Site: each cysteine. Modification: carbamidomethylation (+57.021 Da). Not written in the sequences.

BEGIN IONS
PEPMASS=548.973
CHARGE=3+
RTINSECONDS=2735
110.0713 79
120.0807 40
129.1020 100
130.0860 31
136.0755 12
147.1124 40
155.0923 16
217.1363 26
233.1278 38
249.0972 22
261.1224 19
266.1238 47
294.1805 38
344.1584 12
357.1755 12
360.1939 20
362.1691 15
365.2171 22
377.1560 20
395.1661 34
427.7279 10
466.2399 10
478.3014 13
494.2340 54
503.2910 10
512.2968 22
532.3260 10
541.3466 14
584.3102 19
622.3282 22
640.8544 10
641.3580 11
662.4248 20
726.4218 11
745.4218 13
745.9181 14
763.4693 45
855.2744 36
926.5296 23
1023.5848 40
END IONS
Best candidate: HQEVKPYTLALAFK
Match confidence: secure
Modifications: none
Elemental formula: C78H121N19O20
Calculated mass: 1643.9035 Da
Explained intensity: 88%
Cleavages seen: 11 of 13
Species: Homo sapiens
Fragment ions:
147.1124	y1
294.1805	y2
365.2171	y3
478.3014	y4
662.4248	y6
763.4693	y7
926.5296	y8
1023.5848	y9
512.2968	y9^2
266.1238	b2
395.1661	b3
494.2340	b4
622.3282	b5
360.1939	b6^2
584.3102	b10^2
640.8544	b11^2
129.1020	y1-H2O
130.0860	y1-NH3
503.2910	y9-H2O^2
745.4218	y13-H2O^2
745.9181	y13-NH3^2
249.0972	b2-NH3
377.1560	b3-H2O
466.2399	a4
233.1278	internal PY-CO
261.1224	internal PY
344.1584	internal PYT-H2O
357.1755	internal QEV
362.1691	internal PYT
110.0713	H immonium
120.0807	F immonium
136.0755	Y immonium
641.3580	b11^2 isotope

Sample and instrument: The sample was sourced from Homo sapiens. The technique used to fragment the peptides was HCD.